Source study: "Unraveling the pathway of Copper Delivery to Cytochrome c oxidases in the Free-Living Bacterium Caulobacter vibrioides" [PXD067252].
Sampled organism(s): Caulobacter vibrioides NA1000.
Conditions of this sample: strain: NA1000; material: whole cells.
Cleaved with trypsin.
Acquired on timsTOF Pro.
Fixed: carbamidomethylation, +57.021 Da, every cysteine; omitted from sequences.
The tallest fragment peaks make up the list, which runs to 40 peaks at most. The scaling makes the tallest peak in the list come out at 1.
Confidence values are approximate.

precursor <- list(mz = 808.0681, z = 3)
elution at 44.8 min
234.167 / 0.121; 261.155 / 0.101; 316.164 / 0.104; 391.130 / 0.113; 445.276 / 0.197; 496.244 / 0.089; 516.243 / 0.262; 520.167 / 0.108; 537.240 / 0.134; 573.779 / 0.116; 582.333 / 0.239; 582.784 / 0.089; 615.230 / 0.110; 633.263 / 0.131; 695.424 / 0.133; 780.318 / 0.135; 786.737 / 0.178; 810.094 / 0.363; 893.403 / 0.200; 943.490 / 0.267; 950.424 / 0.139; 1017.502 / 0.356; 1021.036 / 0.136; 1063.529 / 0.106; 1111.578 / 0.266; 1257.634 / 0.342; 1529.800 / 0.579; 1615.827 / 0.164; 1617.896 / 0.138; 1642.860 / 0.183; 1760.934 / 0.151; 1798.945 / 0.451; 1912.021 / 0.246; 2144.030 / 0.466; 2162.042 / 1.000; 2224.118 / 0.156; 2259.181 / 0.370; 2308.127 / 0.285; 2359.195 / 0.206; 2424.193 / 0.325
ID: LFEM[Oxidation]ENIGLTFTEDALHQVAK
Assignment confidence: near certain, 99%
Competing matches: none found
Elemental formula: C108H168N26O35S; Error: -2.5 ppm; Matched intensity: 49%; Bond coverage: 10 of 20; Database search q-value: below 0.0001; From protein: ATP-dependent Clp protease ATP-binding subunit ClpX (clpX, B8GX14); Protein's organism: Caulobacter vibrioides; Measured neutral mass: 2421.182 Da
Labelled peaks: b_2 at 261.155, internal M[Oxidation]EN at 391.130, y_4 at 445.276, internal EM[Oxidation]EN at 520.167, b_4 at 537.240, y_5 at 582.333, y_6 at 695.424, b_6 at 780.318, precursor-CH4SO+++ at 786.737, b_7 at 893.403, y_17++ at 943.490, b_8 at 950.424, b_9 at 1063.529, y_10 at 1111.578, y_14 at 1529.800, y_15 at 1642.860, y_19-H2O at 2144.030, y_19 at 2162.042